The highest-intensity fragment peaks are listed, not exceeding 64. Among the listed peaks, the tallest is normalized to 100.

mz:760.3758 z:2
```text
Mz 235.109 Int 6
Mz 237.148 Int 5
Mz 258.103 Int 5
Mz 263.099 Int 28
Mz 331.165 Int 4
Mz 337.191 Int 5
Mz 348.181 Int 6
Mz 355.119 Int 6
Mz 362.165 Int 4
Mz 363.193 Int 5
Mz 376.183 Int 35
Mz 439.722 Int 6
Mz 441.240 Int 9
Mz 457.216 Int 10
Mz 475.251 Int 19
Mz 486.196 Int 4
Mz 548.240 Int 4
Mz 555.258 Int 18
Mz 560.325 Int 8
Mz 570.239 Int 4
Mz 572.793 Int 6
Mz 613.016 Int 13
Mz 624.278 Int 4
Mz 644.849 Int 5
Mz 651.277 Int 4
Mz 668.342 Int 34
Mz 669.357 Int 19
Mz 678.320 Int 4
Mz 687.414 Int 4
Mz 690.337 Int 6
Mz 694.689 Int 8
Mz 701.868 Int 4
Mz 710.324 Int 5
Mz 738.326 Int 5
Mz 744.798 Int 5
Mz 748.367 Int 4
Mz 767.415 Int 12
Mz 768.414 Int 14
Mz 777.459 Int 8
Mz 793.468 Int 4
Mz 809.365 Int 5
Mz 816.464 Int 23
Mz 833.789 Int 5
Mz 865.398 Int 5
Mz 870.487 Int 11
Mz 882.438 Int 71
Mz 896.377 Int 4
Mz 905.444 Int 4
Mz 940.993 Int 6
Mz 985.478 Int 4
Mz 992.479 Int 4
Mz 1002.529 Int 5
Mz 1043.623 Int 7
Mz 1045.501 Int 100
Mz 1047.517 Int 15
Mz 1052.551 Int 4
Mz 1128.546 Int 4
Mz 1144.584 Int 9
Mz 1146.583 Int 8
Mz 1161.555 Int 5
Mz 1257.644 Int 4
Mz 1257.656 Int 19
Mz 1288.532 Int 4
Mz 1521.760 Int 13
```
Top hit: DFLVYDVLDQHR
Confidence in the match: 99%
Close rivals: none found
Modifications: none | Monoisotopic mass: 1518.7467 Da | Error: -6.3 ppm | Share of listed intensity explained: 52% | Bond coverage: 7 of 11 | Precursor neutral mass: 1518.737 Da
Labelled peaks: 555.258 (y4), 668.342 (y5 +L), 767.415 (y6 +V), 882.438 (y7 +D), 1045.501 (y8 +Y), 1144.584 (y9 +V), 572.793 (y9++), 1257.656 (y10 +L), 263.099 (b2 +DF), 376.183 (b3 +L), 475.251 (b4 +V), 865.398 (y7-NH3), 235.109 (a2)

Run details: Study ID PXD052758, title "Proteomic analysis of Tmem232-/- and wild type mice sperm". This sample is of Mus musculus origin. Recorded for this sample: material: sperm from caudal epididymis; time: 8 weeks old; multiplexed genotypes: Tmem232 knockout and wild type. Digest: trypsin. The mass spectrometer used for acquisition was timsTOF Pro. Note that fragments of known charge are reported as if singly charged.